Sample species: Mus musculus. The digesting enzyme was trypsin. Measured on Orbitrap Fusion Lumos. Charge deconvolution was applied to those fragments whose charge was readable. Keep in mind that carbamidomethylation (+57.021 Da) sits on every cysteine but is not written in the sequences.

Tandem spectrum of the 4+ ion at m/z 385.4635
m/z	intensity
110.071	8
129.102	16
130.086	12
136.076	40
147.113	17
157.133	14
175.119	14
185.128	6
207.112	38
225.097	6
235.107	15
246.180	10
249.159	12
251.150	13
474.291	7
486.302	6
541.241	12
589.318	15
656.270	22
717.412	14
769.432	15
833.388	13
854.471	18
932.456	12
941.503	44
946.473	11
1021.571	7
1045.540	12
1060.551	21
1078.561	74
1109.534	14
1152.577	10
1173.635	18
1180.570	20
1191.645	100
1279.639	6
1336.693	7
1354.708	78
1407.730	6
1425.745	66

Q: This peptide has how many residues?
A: It contains 13 residues.

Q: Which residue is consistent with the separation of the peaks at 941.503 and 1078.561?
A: A difference of 137.058 is observed; it matches histidine (H), residue mass 137.059.

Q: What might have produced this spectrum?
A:
* LAYLHSHKDEVVK (99%)

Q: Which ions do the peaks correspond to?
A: immonium H at 110.071; y1-H2O at 129.102; y1-NH3 at 130.086; immonium Y at 136.076; y1 at 147.113; a2 at 157.133; b2 at 185.128; internal-AY-CO at 207.112; internal-HS at 225.097; internal-AY at 235.107; y2 at 246.180; internal-LH at 251.150; y4 at 474.291; y5 at 589.318; y6 at 717.412; y7 at 854.471; y8 at 941.503; y9-H2O at 1060.551; y9 at 1078.561; y10-H2O at 1173.635; y10 at 1191.645; y11-H2O at 1336.693; y11 at 1354.708; y12-H2O at 1407.730; y12 at 1425.745

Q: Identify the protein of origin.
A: Ras GTPase-activating-like protein IQGAP1 (Iqgap1, Q9JKF1), residues 799 to 811.

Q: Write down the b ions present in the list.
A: b2.

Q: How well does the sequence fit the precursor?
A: theoretical_mz=385.4636; error=-0.2 ppm.

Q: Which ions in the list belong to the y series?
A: y1, y2, y4, y5, y6, y7, y8, y9, y10, y11 and y12.